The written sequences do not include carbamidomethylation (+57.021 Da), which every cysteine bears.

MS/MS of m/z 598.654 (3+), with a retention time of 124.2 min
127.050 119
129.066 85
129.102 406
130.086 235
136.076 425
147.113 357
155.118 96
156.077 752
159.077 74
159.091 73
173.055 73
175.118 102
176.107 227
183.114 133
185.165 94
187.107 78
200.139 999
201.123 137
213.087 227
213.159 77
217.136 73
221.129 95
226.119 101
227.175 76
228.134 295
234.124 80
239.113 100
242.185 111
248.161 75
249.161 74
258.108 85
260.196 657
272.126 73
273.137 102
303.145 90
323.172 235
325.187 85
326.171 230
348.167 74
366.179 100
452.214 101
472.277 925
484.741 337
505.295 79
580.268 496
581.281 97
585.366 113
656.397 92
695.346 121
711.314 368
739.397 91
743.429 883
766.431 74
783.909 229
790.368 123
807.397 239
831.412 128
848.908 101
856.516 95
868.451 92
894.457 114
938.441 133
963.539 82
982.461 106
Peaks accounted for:
- y1+, 147.113
- y2+, 260.196
- y4+, 472.277
- y5+, 585.366
- y6+, 656.397
- y7+, 743.429
- y8+, 856.516
- y14++, 783.909
- b2+, 228.134
- b3+, 325.187
- b7+, 807.397
- b8+, 938.441
- y1-H2O+, 129.102
- y1-NH3+, 130.086
- y2-H2O+, 242.185
- b7-NH3+, 790.368
- a2+, 200.139
- int SA, 159.077
- int IS-H2O, 183.114
- int IS, 201.123
- int PD, 213.087
- int PQ, 226.119
- int QE, 258.108
- int PPQ, 323.172
- int LPD, 326.171
- int PPQE, 452.214
- int PPQEQ, 580.268
- int PPQEQM, 711.314
Putative peptide: NLPPQEQMISALPDIK, 0.99
Modifications: none; Calculated mass: 1792.9393 Da; Matched intensity: 64%; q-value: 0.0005; Observed mass: 1792.940 Da

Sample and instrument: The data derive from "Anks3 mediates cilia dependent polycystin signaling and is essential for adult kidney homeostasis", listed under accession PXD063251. Taxonomy: Mus musculus. Recorded for this sample: strain: Pkd1 flox/flox; Pax8rtTA; TetOCre; material: primary kidney cell culture; extract: anti-Anks3 immunoprecipitate, 75 kDa gel band. Digested with trypsin. Instrument | Q Exactive Plus.